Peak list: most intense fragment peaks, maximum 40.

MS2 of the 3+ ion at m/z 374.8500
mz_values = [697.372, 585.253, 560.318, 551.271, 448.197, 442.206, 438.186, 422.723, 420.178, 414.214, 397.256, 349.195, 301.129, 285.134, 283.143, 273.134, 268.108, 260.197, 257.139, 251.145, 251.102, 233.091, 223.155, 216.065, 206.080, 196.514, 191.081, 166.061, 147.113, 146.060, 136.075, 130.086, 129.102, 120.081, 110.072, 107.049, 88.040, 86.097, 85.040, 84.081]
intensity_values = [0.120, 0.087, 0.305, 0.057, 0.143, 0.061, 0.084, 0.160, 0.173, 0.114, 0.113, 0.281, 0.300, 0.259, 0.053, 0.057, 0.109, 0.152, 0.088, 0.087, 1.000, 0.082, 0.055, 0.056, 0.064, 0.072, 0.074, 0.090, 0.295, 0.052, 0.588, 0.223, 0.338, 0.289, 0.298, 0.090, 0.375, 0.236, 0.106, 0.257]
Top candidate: DYFHYHIK (prob. 99%)
Modifications: none | Molecular formula: C55H71N13O13 | Theoretical neutral mass: 1121.5294 Da | Precursor error: -1.1 ppm | Matched intensity: 84% | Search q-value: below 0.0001 | Organism: Sordaria macrospora | Measured neutral mass: 1121.528 Da
Ion assignments:
y1	147.113
y2	260.197
y3	397.256
y4	560.318
y5	697.372
y5++	349.195
y6++	422.723
y1-H2O	129.102
y1-NH3	130.086
y6-NH3++	414.214
a1	88.040
a2	251.102
int FH-CO	257.139
int HY-CO	273.134
int FH	285.134
int HY	301.129
int HYH	438.186
int YFH	448.197
int HYHI	551.271
int FHYH	585.253
K-NH3 immonium	84.081
L/I immonium	86.097
H immonium	110.072
F immonium	120.081
Y immonium	136.075

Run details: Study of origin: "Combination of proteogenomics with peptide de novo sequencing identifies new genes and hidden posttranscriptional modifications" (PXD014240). This sample is of Sordaria macrospora origin. Digestion enzyme: trypsin.